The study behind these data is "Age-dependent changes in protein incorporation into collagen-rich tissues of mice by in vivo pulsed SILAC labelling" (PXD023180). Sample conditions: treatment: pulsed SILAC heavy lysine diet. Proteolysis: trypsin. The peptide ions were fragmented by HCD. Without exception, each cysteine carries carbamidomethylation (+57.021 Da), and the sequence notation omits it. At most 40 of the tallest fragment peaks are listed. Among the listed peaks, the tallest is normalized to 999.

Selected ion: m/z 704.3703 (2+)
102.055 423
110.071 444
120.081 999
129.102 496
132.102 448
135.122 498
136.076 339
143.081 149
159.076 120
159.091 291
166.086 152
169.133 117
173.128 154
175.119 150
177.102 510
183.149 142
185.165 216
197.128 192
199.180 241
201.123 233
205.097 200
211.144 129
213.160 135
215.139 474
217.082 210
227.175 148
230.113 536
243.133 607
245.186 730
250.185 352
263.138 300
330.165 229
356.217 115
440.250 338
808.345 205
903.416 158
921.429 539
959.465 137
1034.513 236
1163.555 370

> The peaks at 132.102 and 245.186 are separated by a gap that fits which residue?
The match is leucine or isoleucine (L/I): gap 113.084, residue mass 113.084.

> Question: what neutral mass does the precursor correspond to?
Neutral mass = 2 × (m/z − 1.00728) = 1406.726 Da.

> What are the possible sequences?
GFGSDKESILELI (confidence 99%)

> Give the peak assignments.
132.102 -> y1 | 245.186 -> y2 | 205.097 -> b2 | 808.345 -> b8 | 921.429 -> b9 | 1034.513 -> b10 | 1163.555 -> b11 | 227.175 -> y2-H2O | 356.217 -> y3-H2O | 903.416 -> b9-H2O | 177.102 -> a2 | 330.165 -> int ESI | 102.055 -> E immonium | 120.081 -> F immonium

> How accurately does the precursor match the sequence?
The error is -2.3 ppm relative to the theoretical m/z of 704.3719.

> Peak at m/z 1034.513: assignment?
The m/z 1034.513 peak is b10, meaning the first 10 residues (GFGSDKESIL), charge 1+.

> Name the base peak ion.
Identity of m/z 120.081: F immonium - the immonium ion of phenylalanine.

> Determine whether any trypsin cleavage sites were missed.
The count is 1, after K6.